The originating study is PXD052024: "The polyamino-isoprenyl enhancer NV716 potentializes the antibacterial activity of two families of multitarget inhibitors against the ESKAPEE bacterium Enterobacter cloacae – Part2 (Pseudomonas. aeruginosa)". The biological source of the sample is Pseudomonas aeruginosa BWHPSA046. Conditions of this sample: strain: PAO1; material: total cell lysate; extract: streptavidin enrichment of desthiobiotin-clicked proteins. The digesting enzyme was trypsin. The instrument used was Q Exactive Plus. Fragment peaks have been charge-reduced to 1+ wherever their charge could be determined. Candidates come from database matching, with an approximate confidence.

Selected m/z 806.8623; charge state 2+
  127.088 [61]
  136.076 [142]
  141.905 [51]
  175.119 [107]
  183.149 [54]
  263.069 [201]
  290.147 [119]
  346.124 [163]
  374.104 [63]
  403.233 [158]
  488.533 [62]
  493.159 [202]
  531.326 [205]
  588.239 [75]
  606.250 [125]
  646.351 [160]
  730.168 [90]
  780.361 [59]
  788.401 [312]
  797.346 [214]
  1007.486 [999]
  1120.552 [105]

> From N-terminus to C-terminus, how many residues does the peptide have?
Length: 13 residues.

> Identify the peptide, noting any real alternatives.
TEDM(+15.99)LPIC(+47.98)DKLDR
P(correct): 90%

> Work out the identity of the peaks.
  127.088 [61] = ?
  136.076 [142] = ?
  141.905 [51] = ?
  175.119 [107] = y1+
  183.149 [54] = ?
  263.069 [201] = int. DM(+15.99)
  290.147 [119] = y2+
  346.124 [163] = b3+
  374.104 [63] = ?
  403.233 [158] = y3+
  488.533 [62] = ?
  493.159 [202] = b4+
  531.326 [205] = y4+
  588.239 [75] = b5-H2O+
  606.250 [125] = b5+
  646.351 [160] = y5+
  730.168 [90] = ?
  780.361 [59] = ?
  788.401 [312] = ?
  797.346 [214] = y6+
  1007.486 [999] = y8+
  1120.552 [105] = y9+

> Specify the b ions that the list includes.
b3, b4 and b5.

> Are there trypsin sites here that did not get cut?
Yes, 1: after K10.